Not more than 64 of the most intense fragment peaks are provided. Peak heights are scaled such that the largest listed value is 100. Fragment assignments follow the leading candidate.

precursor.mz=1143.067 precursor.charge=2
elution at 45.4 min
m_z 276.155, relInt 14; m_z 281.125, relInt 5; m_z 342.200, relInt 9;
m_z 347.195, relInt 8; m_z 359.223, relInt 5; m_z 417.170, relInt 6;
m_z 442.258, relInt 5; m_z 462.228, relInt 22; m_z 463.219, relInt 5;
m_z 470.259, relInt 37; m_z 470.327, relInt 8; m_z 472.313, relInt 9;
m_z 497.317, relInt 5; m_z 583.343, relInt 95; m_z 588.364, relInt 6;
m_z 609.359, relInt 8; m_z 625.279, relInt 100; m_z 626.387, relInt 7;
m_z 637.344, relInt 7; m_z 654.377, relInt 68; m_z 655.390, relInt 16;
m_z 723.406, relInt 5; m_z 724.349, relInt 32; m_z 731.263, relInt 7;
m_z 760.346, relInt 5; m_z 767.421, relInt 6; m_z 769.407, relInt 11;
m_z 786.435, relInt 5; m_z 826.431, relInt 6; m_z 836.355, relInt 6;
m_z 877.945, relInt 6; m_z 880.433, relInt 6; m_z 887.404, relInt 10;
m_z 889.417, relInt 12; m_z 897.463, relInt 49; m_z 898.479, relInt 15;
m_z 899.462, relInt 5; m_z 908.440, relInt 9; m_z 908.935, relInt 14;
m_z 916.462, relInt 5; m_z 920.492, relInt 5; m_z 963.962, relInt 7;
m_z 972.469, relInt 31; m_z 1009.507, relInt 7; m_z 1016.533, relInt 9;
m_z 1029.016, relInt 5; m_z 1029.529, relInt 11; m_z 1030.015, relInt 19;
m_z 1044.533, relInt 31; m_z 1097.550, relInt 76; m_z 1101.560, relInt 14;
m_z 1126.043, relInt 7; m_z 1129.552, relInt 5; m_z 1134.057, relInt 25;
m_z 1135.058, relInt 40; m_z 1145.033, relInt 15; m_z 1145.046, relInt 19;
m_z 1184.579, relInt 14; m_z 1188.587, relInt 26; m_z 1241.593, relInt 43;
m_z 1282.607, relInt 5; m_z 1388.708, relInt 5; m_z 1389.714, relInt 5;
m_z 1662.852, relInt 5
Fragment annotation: 276.155 is y2+, 347.195 is y3+, 625.279 is y5+, 724.349 is y6+, 887.404 is y7+, 1097.550 is y9+, 1184.579 is y10+, 1241.593 is y11+, 908.440 is y16++, 972.469 is y17++, 1029.016 is y18++, 342.200 is b3+, 470.259 is b4+, 583.343 is b5+, 654.377 is b6+, 769.407 is b7+, 897.463 is b8+, 1044.533 is b9+, 1101.560 is b10+, 1188.587 is b11+, 963.962 is y17-NH3++, 880.433 is b8-NH3+, 626.387 is a6+, 1016.533 is a9+, 1134.057 is precursor-H2O++, 908.935 is y16++ isotope
Match: DLLQLADQFGSPLYVYDAEK
P(correct): 0.99
Chemical formula: C105H157N23O34
Calculated monoisotopic mass: 2284.1263 Da
Cleavages seen: 15 of 19
From protein: Diaminopimelate decarboxylase (lysA, A0ABY0LP54)
Protein positions: 28-47
Neutral mass: 2284.119 Da

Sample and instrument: Species: Flavobacterium sp. F52. Conditions of this sample: material: whole cells; medium: minimal A medium with glucose. Peptides were produced with trypsin as the protease. The data come from Orbitrap Fusion.